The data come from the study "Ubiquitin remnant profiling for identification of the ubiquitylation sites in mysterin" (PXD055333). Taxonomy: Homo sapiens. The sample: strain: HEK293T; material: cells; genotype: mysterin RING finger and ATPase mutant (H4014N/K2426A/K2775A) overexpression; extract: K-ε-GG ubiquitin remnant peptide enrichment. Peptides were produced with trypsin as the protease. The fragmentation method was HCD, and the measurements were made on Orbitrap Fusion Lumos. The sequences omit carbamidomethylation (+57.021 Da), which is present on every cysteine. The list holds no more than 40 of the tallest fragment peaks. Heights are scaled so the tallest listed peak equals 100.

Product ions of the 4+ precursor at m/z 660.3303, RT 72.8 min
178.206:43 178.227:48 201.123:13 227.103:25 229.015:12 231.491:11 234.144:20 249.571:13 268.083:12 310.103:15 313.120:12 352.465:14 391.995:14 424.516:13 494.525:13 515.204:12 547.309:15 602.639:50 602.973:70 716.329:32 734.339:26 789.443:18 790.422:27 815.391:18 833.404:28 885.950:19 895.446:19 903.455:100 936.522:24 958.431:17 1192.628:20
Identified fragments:
903.455  y15(2+)
602.973  y15(3+) M+1
602.639  y15(3+)
716.329  b6-H2O
833.404  b7
790.422  y13(2+)
734.339  b6
227.103  int. PE
936.522  y7
1192.628  y9
234.144  y2
815.391  b7-H2O
789.443  y6
547.309  y5
201.123  y4-NH3(2+)
Proposed peptide: EKEEFAVPENSSVQQFK[+114.0429]EAISK
Match probability: 90%
Cleavages seen: 8 of 21
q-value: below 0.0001
Protein: Ubiquilin-2 (UBQLN2, Q9UHD9)
Residues: 42-63
Neutral mass: 2637.292 Da
Order taken from the database: E1-A6, P8-E9, N10-V13, E18-I20, S21-K22